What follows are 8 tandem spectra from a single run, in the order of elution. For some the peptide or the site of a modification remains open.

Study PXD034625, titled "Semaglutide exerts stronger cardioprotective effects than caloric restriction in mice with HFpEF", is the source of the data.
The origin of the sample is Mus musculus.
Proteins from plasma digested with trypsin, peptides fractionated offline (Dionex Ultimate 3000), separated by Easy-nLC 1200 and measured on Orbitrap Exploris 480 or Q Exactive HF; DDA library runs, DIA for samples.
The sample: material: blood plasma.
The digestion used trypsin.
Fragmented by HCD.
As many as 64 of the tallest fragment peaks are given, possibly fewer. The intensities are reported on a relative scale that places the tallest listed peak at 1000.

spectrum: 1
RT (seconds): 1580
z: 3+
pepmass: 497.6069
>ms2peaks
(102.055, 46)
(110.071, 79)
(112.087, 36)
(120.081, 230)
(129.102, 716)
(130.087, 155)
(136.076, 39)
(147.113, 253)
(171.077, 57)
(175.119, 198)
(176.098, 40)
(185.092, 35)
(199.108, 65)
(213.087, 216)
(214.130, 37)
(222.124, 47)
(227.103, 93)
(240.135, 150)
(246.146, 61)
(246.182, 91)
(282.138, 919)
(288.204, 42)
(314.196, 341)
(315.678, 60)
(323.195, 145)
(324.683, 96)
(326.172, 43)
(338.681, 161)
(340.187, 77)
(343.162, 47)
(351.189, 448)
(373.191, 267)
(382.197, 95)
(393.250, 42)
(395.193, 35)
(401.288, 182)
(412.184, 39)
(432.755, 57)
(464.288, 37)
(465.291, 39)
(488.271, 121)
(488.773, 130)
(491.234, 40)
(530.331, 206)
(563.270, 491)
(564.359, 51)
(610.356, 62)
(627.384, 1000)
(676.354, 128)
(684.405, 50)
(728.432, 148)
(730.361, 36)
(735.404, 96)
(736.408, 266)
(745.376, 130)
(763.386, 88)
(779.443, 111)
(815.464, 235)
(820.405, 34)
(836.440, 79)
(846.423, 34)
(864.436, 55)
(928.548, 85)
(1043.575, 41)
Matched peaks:
102.055  Imm-E
110.071  Imm-H
112.087  Imm-R-NH3
175.119  y1
176.098  b2++
185.092  internal-PD-CO
199.108  internal-TP
213.087  internal-PD
214.130  b1
227.103  internal-PE
282.138  b4++
288.204  y2
314.196  y5++
323.195  a2
326.172  internal-PDL
338.681  b5++
340.187  internal-PEL
351.189  b2
373.191  b6-H2O++
382.197  b6++
401.288  y3
530.331  y4
563.270  b4
610.356  y5-NH3
627.384  y5
676.354  b5
728.432  y6
745.376  b6-H2O
763.386  b6
815.464  y7
836.440  a7
846.423  b7-H2O
864.436  b7
928.548  y8
1043.575  y9
Proposed peptide: (+57.02)-RHPDLSTPELLR
Probability correct: 85%
Calculated mass: 1489.8001 Da
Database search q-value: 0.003
From protein: Afamin (Afm, O89020)
Protein's organism: Mus musculus

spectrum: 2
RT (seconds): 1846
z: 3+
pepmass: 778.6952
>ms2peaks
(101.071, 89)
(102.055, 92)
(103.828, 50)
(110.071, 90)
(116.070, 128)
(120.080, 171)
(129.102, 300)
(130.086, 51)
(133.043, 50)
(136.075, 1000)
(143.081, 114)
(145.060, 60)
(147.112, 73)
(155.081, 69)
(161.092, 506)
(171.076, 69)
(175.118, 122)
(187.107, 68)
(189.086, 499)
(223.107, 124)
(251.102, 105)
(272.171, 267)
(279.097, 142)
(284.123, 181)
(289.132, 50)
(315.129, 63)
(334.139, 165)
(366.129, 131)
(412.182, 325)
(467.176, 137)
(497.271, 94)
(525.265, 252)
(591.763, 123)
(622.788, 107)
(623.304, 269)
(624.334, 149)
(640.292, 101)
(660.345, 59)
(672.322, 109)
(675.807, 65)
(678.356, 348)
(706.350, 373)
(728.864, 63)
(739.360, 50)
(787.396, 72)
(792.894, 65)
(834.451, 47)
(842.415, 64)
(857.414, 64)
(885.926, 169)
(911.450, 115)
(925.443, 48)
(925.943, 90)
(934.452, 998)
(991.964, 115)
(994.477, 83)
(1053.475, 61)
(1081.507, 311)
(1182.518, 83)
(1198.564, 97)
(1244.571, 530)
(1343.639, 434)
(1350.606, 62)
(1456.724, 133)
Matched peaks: no assignments
Proposed peptide: no confident match

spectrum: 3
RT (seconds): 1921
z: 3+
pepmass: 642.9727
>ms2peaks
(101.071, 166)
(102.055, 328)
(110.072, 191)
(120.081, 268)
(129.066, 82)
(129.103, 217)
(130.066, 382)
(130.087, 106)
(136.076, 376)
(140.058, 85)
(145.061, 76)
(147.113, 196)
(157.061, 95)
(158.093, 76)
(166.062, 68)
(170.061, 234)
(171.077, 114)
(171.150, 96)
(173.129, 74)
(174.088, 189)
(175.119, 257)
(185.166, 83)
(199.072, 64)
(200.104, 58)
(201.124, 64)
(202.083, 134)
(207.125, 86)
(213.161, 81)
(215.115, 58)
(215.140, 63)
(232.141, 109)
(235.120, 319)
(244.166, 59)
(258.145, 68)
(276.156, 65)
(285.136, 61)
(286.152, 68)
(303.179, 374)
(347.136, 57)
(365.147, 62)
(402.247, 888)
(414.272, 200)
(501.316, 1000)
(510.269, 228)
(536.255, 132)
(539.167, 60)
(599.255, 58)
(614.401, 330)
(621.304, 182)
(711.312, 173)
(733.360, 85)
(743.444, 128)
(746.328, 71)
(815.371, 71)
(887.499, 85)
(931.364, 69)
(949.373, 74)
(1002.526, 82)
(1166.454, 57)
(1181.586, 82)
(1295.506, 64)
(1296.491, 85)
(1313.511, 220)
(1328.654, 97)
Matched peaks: no assignments
Proposed peptide: no peptide assigned

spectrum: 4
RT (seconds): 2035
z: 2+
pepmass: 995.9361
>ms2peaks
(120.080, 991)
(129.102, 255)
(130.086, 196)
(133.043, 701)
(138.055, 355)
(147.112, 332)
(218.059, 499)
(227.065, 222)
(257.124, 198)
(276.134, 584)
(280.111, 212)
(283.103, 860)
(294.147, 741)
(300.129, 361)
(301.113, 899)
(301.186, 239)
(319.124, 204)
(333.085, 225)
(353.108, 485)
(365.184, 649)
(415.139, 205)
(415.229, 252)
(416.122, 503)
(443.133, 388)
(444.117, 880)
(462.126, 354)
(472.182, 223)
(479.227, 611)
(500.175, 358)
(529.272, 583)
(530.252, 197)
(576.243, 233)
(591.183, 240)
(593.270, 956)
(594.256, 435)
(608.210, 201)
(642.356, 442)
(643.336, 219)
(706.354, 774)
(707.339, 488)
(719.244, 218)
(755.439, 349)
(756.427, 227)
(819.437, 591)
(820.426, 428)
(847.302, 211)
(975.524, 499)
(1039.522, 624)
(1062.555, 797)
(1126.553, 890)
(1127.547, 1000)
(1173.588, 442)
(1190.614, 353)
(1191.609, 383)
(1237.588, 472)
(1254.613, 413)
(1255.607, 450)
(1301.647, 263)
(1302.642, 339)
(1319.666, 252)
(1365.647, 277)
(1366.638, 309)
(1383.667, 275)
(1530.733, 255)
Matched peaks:
120.080  Imm-F
129.102  y1-H2O
130.086  y1-NH3
133.043  Imm-C(cam)
147.112  y1
218.059  internal-GC(+57.02)
227.065  b2-NH3
283.103  b3-H2O
294.147  y2
300.129  internal-NNA
301.113  b3
301.186  y3-CH4SO
365.184  y3
415.229  y4-CH4SO
443.133  b4-H2O
444.117  b4-NH3
479.227  y4
529.272  y5-CH4SO
576.243  y5-NH3
591.183  b5-NH3
593.270  y5
608.210  b5
642.356  y6-CH4SO
706.354  y6
719.244  b6-H2O
755.439  y7-CH4SO
819.437  y7
847.302  b7-H2O
975.524  y9-CH4SO
1039.522  y9
1062.555  y10-CH4SO
1126.553  y10
1127.547  y10 isotope
1190.614  y11-CH4SO
1191.609  y11-CH4SO isotope
1237.588  y11-NH3
1254.613  y11
1255.607  y11 isotope
1365.647  y12-H2O
1366.638  y12-NH3
1530.733  y13
Proposed peptide: ENGC(+57.02)FQ(+0.98)QSGYLLNNAM(+15.99)K
Probability correct: 80%
Runners-up: ENGC(+57.02)FQQ(+0.98)SGYLLNNAM(+15.99)K, 15%
The fragments leave the site open.
From protein: Pregnancy zone protein (Pzp, Q61838)
Protein's organism: Mus musculus

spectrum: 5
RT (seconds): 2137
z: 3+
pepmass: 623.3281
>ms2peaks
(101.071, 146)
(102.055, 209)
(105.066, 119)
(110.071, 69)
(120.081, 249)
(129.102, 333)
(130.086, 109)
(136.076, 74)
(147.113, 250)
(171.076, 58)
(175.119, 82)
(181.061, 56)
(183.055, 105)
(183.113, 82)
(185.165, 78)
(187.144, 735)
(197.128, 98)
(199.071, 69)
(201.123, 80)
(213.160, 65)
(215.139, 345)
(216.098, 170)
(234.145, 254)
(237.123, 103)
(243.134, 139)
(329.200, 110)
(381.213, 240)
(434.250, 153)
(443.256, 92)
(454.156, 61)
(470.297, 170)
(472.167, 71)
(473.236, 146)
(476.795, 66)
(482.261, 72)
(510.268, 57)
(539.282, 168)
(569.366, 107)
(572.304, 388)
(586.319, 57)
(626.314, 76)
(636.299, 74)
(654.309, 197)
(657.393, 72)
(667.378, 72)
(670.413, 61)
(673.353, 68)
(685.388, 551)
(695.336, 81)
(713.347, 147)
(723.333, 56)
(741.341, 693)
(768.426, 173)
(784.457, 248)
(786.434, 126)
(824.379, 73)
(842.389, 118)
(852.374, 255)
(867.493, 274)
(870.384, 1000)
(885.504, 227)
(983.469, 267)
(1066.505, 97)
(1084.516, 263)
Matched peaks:
101.071  Imm-Q
102.055  Imm-E
120.081  Imm-F
129.102  y1-H2O
130.086  y1-NH3
147.113  y1
183.113  internal-VT-H2O
185.165  internal-VL-CO
187.144  internal-TI-CO
197.128  internal-TI-H2O
199.071  b2-NH3
201.123  internal-VT
213.160  internal-VL
215.139  internal-TI
216.098  b2
234.145  y2
237.123  b4++
243.134  internal-IE
381.213  y3
434.250  b8-H2O++
443.256  b8++
470.297  internal-KEVL
473.236  b4
482.261  y4
539.282  y5
572.304  b5
636.299  y6-H2O
654.309  y6
657.393  a6
667.378  b6-H2O
685.388  b6
723.333  y7-H2O
741.341  y7
784.457  b7
852.374  y8-H2O
867.493  b8-H2O
870.384  y8
885.504  b8
983.469  y9
1066.505  y10-H2O
1084.516  y10
Proposed peptide: SQKEVLVTIESS(+27.99)GTFSK
Probability correct: 80%
Runners-up: SQKEVLVTIES(+27.99)SGTFSK, 10%
The fragments leave the site open.
From protein: Pregnancy zone protein (Pzp, Q61838)
Protein's organism: Mus musculus

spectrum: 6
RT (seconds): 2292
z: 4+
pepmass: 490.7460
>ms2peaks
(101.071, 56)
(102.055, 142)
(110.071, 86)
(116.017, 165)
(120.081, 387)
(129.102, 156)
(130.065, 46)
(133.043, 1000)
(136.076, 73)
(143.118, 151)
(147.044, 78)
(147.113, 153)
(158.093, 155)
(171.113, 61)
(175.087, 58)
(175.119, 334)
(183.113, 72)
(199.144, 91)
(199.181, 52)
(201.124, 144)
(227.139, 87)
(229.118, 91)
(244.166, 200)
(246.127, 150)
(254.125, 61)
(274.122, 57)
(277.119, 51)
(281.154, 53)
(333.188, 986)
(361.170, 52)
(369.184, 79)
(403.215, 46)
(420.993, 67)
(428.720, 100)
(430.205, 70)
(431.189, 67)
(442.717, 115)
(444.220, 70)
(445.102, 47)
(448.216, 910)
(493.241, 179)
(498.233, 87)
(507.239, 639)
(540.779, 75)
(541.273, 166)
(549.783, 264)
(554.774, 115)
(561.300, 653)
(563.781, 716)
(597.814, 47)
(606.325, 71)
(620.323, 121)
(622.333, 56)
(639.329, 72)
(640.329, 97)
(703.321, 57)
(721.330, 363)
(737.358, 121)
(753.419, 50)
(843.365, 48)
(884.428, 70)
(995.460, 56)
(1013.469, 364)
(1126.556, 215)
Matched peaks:
102.055  Imm-E
110.071  Imm-H
120.081  Imm-F
133.043  Imm-C(cam)
143.118  a2
158.093  y1-NH3
171.113  b2
175.119  y1
201.124  internal-LD-CO
229.118  internal-LD
246.127  internal-LC(+57.02)-CO
274.122  internal-LC(+57.02)
277.119  internal-FE
281.154  y5++
333.188  y3
361.170  y6++
369.184  b6++
430.205  y4-H2O
431.189  y4-NH3
442.717  b7++
448.216  y4
498.233  b8-H2O++
507.239  b8++
554.774  b9-H2O++
561.300  y5
563.781  b9++
620.323  b10++
622.333  b5
703.321  y6-H2O
721.330  y6
737.358  b6
884.428  b7
995.460  b8-H2O
1013.469  b8
1126.556  b9
Proposed peptide: GLKH(+57.02)EDFELLC(+57.02)LDGTR
Probability correct: 35%
Runners-up: GLK(+57.02)HEDFELLC(+57.02)LDGTR, 20%; GLKHE(+57.02)DFELLC(+57.02)LDGTR, 10%; (+57.02)-GLKHEDFELLC(+57.02)LDGTR, 10%
The fragments leave the site open.

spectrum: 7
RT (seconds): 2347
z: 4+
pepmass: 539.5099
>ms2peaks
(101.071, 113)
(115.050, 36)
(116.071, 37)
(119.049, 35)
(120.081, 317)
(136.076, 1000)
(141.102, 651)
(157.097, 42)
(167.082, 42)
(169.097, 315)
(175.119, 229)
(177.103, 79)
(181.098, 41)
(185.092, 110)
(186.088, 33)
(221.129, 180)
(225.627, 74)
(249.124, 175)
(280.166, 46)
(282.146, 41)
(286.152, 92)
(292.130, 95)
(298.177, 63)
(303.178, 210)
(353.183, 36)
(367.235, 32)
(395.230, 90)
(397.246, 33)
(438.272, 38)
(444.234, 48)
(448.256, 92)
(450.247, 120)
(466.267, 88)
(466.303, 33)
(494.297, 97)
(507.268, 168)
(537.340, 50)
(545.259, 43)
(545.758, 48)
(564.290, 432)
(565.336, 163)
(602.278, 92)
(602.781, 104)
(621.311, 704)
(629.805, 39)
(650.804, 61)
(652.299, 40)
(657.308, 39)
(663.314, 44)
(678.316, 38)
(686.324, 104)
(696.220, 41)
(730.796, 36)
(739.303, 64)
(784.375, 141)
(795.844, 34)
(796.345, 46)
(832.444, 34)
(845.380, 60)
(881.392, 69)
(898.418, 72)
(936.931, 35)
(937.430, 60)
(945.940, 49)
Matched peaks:
101.071  Imm-Q
115.050  internal-GG
120.081  Imm-F
136.076  Imm-Y
141.102  a2
157.097  internal-PS-CO
167.082  internal-PS-H2O
169.097  b2
175.119  y1
185.092  internal-PS
186.088  internal-GQ
225.627  y3++
280.166  internal-PSI-H2O
282.146  internal-PPS
286.152  y2-NH3
298.177  internal-PSI
303.178  y2
353.183  b4
395.230  internal-PPSI
397.246  internal-PSIV
438.272  a5
448.256  b5-H2O
450.247  y3
466.267  b5
494.297  internal-PPSIV
507.268  y4
537.340  a6
564.290  y5
565.336  b6
621.311  y6
730.796  y13-NH3++
739.303  y13++
784.375  y7
795.844  y14++
796.345  y14++ isotope
845.380  y15++
881.392  y8-NH3
898.418  y8
936.931  y17-NH3++
937.430  y17-NH3++ isotope
Proposed peptide: APPSIVLGQEQDNYGGGFQR plus a sodium ion in place of a proton (+21.982 Da), site not determined
Probability correct: 90%
From protein: Serum amyloid P-component (Apcs, P12246)
Protein's organism: Mus musculus

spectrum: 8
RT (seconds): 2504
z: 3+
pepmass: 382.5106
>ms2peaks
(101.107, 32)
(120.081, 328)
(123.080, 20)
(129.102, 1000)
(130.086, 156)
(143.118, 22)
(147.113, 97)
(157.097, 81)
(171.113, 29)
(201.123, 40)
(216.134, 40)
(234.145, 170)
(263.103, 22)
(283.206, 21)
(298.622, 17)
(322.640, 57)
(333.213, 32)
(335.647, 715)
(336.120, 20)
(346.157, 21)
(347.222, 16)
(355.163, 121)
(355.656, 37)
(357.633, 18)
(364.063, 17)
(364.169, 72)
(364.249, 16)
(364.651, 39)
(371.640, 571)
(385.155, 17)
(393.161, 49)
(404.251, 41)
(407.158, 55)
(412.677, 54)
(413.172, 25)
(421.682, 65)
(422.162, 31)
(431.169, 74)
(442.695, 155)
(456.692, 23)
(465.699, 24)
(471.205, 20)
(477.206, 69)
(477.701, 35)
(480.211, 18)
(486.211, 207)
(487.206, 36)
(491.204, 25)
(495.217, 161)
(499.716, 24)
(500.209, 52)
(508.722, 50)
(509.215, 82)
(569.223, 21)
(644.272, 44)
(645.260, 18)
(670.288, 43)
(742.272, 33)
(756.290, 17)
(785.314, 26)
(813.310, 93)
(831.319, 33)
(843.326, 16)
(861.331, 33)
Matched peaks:
101.107  Imm-K
120.081  Imm-F
129.102  a2
130.086  y1-NH3
143.118  internal-LG-CO
147.113  y1
157.097  b2
171.113  internal-LG
216.134  y2-H2O
234.145  y2
263.103  internal-FD
298.622  y6-H2O++
333.213  y3
355.163  y7-H2O++
355.656  y7-NH3++
364.169  y7++
404.251  y4
412.677  y8-H2O++
413.172  y8-NH3++
421.682  y8++
486.211  y9-H2O++
495.217  y9++
742.272  b7
785.314  a8
813.310  b8
Proposed peptide: GVFDLGDAVSK plus a calcium ion in place of two protons (+37.947 Da), site not determined
Probability correct: 90%
From protein: Complement C4-B (C4b, P01029)
Protein's organism: Mus musculus